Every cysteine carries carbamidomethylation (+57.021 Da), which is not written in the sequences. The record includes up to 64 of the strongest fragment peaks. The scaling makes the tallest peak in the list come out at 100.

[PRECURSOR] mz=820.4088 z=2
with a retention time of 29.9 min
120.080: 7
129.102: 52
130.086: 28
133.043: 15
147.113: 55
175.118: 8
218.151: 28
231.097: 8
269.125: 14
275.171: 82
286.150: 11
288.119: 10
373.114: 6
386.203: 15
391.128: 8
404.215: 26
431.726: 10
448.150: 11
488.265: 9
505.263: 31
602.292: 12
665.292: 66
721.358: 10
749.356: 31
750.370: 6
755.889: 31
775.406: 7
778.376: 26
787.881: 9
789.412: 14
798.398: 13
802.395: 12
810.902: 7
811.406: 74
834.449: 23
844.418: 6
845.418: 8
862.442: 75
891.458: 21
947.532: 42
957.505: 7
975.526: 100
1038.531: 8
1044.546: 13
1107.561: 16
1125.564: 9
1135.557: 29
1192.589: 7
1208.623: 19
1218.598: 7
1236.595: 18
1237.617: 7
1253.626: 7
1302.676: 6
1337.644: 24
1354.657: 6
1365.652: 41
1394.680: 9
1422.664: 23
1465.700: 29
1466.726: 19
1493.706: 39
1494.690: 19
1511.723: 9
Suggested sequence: ERTQSFLICTEGAK (99%)
Monoisotopic mass: 1638.8036 Da | Precursor error: -0.3 ppm | Intensity explained: 85% | Neutral mass: 1638.803 Da
Fragment matches:
120.080: 7 <imm(F)>
129.102: 52 <y1-H2O>
130.086: 28 <y1-NH3>
133.043: 15 <imm(C(cam))>
147.113: 55 <y1>
175.118: 8 <unknown>
218.151: 28 <y2>
231.097: 8 <TE internal>
269.125: 14 <b2-NH3>
275.171: 82 <y3>
286.150: 11 <b2>
288.119: 10 <TEG internal>
373.114: 6 <unknown>
386.203: 15 <y4-H2O>
391.128: 8 <CTE internal>
404.215: 26 <y4>
431.726: 10 <b7++>
448.150: 11 <CTEG internal>
488.265: 9 <b8++>
505.263: 31 <y5>
602.292: 12 <b5>
665.292: 66 <y6>
721.358: 10 <a6>
749.356: 31 <b6>
750.370: 6 <unknown>
755.889: 31 <y13++>
775.406: 7 <unknown>
778.376: 26 <y7>
787.881: 9 <unknown>
789.412: 14 <unknown>
798.398: 13 <unknown>
802.395: 12 <unknown>
810.902: 7 <unknown>
811.406: 74 <prec-H2O++>
834.449: 23 <a7>
844.418: 6 <unknown>
845.418: 8 <b7-NH3>
862.442: 75 <b7>
891.458: 21 <y8>
947.532: 42 <a8>
957.505: 7 <b8-H2O>
975.526: 100 <b8>
1038.531: 8 <y9>
1044.546: 13 <unknown>
1107.561: 16 <y10-H2O>
1125.564: 9 <y10>
1135.557: 29 <b9>
1192.589: 7 <unknown>
1208.623: 19 <unknown>
1218.598: 7 <b10-H2O>
1236.595: 18 <b10>
1237.617: 7 <unknown>
1253.626: 7 <y11>
1302.676: 6 <unknown>
1337.644: 24 <y12-NH3>
1354.657: 6 <y12>
1365.652: 41 <b11>
1394.680: 9 <a12>
1422.664: 23 <b12>
1465.700: 29 <unknown>
1466.726: 19 <unknown>
1493.706: 39 <b13>
1494.690: 19 <unknown>
1511.723: 9 <unknown>

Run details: Recorded for this sample: run type: standard. The spectra were recorded with HCD fragmentation. Source: synthetic peptides.